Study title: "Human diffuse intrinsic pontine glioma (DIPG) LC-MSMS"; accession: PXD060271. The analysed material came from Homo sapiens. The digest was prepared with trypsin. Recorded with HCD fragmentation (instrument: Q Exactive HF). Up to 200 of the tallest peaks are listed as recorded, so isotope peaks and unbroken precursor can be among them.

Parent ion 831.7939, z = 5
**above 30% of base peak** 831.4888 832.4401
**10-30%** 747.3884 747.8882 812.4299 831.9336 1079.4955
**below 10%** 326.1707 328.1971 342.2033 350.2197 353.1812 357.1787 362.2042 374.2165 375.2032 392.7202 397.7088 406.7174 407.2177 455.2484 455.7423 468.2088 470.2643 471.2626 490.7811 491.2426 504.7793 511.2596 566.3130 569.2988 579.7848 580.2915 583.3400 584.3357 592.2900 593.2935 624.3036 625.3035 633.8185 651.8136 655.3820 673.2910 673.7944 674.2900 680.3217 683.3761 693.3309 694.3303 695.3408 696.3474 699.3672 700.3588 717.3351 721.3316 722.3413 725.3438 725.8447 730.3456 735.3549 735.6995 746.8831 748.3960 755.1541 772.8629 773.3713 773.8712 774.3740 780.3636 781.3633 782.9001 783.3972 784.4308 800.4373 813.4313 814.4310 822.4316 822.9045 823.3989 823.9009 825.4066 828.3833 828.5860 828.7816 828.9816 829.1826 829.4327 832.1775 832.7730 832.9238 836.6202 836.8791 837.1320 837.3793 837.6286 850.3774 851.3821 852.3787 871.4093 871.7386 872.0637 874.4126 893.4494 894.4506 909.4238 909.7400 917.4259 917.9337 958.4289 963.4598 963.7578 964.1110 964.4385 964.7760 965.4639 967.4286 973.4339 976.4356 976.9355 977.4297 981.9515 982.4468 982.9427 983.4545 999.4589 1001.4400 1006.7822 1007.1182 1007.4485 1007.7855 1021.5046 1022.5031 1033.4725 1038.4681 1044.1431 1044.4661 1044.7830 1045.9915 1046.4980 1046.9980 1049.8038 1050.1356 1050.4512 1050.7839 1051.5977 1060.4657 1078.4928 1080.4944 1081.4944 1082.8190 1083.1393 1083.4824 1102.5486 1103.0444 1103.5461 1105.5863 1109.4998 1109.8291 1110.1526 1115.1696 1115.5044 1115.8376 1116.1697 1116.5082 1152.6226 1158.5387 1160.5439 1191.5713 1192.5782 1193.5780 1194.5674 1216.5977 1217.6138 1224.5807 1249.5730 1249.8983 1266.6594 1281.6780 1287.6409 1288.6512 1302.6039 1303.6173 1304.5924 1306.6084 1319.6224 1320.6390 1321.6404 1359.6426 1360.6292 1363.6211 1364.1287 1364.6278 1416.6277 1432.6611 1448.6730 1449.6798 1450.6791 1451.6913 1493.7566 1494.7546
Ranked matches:
- RDKPSVEPVEEYDYEDLKESSNSVSNHQLSGFDQAR - almost certain, 99%
Calculated monoisotopic mass: 4153.9101 Da; Precursor mass error: +5.5 ppm; Matched intensity: 27%; Backbone bonds with an ion: 21 of 35; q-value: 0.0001; Species: Homo sapiens; Neutral mass: 4153.933 Da
Fragment annotation: 326.1707 -> internal VEP, 374.2165 -> y3, 397.7088 -> b7-H2O²⁺, 406.7174 -> b7²⁺, 407.2177 -> b7²⁺ isotope, 455.2484 -> b8²⁺, 504.7793 -> b9²⁺, 511.2596 -> y9²⁺, 566.3130 -> b5-H2O, 569.2988 -> b10²⁺, 579.7848 -> y10²⁺, 580.2915 -> y10²⁺ isotope, 625.3035 -> b11-NH3²⁺, 633.8185 -> b11²⁺, 680.3217 -> y12²⁺, 683.3761 -> b6, 693.3309 -> y6, 694.3303 -> y6 isotope, 721.3316 -> y13-NH3²⁺, 735.3549 -> y20³⁺, 772.8629 -> b13²⁺, 773.3713 -> y14²⁺, 773.8712 -> y14²⁺ isotope, 774.3740 -> y14²⁺ 2nd isotope, 780.3636 -> y7, 781.3633 -> y7 isotope, 784.4308 -> a7, 812.4299 -> b7, 813.4313 -> b7 isotope, 814.4310 -> b7 2nd isotope, 828.3833 -> p-NH3⁵⁺, 828.5860 -> p-NH3⁵⁺ isotope, 828.7816 -> p-NH3⁵⁺ 2nd isotope, 828.9816 -> p-NH3⁵⁺ 3rd isotope, 893.4494 -> y8, 894.4506 -> y8 isotope, 909.4238 -> y24³⁺, 917.4259 -> y17²⁺, 917.9337 -> y17²⁺ isotope, 963.7578 -> y25³⁺, 967.4286 -> b16-H2O²⁺, 973.4339 -> y18-NH3²⁺, 976.4356 -> b16²⁺, 976.9355 -> b16²⁺ isotope, 977.4297 -> b16²⁺ 2nd isotope, 981.9515 -> y18²⁺, 982.4468 -> y18²⁺ isotope, 982.9427 -> y18²⁺ 2nd isotope, 1006.7822 -> y26³⁺, 1007.1182 -> y26³⁺ isotope, 1007.4485 -> y26³⁺ 2nd isotope, 1007.7855 -> y26³⁺ 3rd isotope, 1021.5046 -> y9, 1022.5031 -> y9 isotope, 1045.9915 -> y19²⁺, 1046.4980 -> y19²⁺ isotope, 1046.9980 -> y19²⁺ 2nd isotope, 1049.8038 -> y27³⁺, 1050.1356 -> y27³⁺ isotope, 1082.8190 -> y28³⁺, 1102.5486 -> y20²⁺, 1103.0444 -> y20²⁺ isotope, 1103.5461 -> y20²⁺ 2nd isotope, 1115.1696 -> y29³⁺, 1115.5044 -> y29³⁺ isotope, 1115.8376 -> y29³⁺ 2nd isotope, 1116.1697 -> y29³⁺ 3rd isotope, 1224.5807 -> y22²⁺, 1359.6426 -> y12, 1363.6211 -> y24²⁺, 1364.1287 -> y24²⁺ isotope, 1364.6278 -> y24²⁺ 2nd isotope